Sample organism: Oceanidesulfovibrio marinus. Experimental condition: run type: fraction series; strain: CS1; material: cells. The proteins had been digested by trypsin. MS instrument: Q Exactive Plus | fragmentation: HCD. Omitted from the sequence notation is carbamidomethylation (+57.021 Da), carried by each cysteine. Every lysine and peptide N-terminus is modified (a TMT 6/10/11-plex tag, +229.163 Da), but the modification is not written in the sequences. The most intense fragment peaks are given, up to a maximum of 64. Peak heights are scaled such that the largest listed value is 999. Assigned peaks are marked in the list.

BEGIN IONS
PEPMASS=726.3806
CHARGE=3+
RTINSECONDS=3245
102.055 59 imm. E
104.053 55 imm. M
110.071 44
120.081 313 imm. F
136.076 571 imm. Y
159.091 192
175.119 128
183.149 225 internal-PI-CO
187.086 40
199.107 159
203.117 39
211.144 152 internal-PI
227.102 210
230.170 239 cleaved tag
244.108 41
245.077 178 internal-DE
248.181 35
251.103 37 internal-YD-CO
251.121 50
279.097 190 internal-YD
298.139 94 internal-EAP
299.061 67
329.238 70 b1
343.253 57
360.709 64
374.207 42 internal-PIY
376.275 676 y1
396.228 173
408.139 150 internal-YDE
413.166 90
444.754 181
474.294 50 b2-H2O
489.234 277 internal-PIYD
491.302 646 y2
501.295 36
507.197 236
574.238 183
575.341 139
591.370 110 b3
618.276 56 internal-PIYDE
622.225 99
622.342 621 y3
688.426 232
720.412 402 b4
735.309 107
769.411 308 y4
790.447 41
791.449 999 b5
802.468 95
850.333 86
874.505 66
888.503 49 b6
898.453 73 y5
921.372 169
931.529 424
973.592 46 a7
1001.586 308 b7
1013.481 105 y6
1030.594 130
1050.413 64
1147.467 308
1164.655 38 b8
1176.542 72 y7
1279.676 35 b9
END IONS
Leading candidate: VYVEAPIYDEFMDK (0.99)
Modifications: only the fixed ones | Formula: C96[13C]8H155N17[15N]2O29S | Monoisotopic mass: 2176.1168 Da | Precursor mass error: +1.5 ppm | Intensity explained: 65% | Cleavages seen: 12 of 13 | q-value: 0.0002 | Observed mass: 2176.120 Da | Order taken from the database: Y2-V3
Probably mixed in: IMTIWGVPEADIDGCDR, charge 3, m/z 726.36; its peaks: y1 175.12; y4 507.20; b3 575.34; y5 622.23; b4 688.43; y6 735.31; y7 850.33; b5 874.51; y8 921.37; b6 931.53; b7 1030.59; y9 1050.41; y10 1147.47